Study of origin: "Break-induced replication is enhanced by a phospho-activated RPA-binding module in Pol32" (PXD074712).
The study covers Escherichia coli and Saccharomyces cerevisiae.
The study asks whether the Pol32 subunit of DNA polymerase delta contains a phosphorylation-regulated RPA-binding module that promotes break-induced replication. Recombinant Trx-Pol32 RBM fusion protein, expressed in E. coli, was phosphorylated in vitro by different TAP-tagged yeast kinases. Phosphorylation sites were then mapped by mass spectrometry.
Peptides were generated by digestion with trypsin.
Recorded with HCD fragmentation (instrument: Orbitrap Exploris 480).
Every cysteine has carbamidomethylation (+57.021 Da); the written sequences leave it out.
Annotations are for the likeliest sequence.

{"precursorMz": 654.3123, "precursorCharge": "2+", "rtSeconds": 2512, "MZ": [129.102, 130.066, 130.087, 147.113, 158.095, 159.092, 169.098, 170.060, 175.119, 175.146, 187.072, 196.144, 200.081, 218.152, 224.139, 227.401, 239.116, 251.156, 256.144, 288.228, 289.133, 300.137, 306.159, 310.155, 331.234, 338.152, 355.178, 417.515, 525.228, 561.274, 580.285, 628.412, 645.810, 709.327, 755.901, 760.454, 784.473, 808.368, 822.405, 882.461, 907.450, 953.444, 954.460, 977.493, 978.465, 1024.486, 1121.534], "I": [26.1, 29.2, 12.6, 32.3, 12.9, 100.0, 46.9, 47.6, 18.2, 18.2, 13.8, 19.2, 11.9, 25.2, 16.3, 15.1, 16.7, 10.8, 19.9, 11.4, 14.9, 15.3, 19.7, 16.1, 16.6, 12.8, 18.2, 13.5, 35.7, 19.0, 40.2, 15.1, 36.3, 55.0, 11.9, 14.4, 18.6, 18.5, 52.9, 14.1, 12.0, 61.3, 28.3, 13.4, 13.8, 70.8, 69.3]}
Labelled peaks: 158.095 y1-NH3+ | 159.092 immonium W | 169.098 PA internal | 175.119 y1+ | 187.072 EG internal | 256.144 a2+ | 300.137 PAM internal | 355.178 b3+ | 561.274 y10++ | 580.285 y5+ | 645.810 p-NH3++ | 709.327 y6+ | 822.405 y7+ | 953.444 y8+ | 1024.486 y9+ | 1121.534 y10+
Peptide: WPAMLEGSNFR
ID confidence: high
Theoretical neutral mass: 1306.6128 Da | Mass error: -2.1 ppm | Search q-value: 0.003 | Organism: Escherichia coli | Residues the ladder does not order: G7-F10